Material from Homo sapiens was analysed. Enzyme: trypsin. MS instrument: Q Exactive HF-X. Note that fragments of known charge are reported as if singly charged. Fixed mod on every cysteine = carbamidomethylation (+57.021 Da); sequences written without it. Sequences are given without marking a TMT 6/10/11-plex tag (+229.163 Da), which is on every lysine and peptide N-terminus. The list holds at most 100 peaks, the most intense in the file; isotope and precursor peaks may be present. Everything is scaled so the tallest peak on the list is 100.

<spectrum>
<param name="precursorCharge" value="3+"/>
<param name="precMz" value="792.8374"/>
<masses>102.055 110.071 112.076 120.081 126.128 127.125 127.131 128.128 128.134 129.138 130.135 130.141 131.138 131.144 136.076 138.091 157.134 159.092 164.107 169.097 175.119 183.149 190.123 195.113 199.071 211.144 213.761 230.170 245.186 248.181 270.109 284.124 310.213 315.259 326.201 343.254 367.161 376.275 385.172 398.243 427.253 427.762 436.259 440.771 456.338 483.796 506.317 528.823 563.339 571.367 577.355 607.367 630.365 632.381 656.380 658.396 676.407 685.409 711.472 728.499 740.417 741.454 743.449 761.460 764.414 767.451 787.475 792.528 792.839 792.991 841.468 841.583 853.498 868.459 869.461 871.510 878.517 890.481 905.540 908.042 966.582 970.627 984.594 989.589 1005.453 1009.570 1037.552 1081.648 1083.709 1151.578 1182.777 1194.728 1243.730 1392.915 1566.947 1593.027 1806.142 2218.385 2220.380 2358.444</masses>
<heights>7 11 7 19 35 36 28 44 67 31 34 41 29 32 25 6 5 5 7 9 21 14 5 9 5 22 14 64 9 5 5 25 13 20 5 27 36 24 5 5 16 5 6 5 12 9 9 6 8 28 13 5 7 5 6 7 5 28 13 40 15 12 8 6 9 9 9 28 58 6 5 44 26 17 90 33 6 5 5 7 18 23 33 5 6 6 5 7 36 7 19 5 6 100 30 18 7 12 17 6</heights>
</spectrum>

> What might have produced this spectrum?
ILDNVSLPLVLELPVKR [0.99]

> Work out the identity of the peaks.
175.119 [y1 +R], 728.499 [y4 +PVK], 841.583 [y5 +L], 970.627 [y6 +E], 1083.709 [y7 +L], 1182.777 [y8 +V], 1392.915 [y10 +PL], 1593.027 [y12 +SL], 1806.142 [y14 +NV], 343.254 [b1 +I], 456.338 [b2 +L], 571.367 [b3 +D], 685.409 [b4 +N], 871.510 [b6 +VS], 984.594 [b7 +L], 1081.648 [b8 +P], 1194.728 [b9 +L], 711.472 [y4-NH3], 767.451 [b5-NH3], 853.498 [b6-H2O], 966.582 [b7-H2O], 315.259 [a1], 792.839 [precursor^3], 183.149 [int. LP-CO], 211.144 [int. LP], 310.213 [int. PLV], 102.055 [imm. E], 230.170 [intact tag], 126.128 [reporter], 127.125 [reporter], 127.131 [reporter], 128.128 [reporter], 128.134 [reporter], 129.138 [reporter], 130.135 [reporter], 130.141 [reporter], 131.138 [reporter], 131.144 [reporter]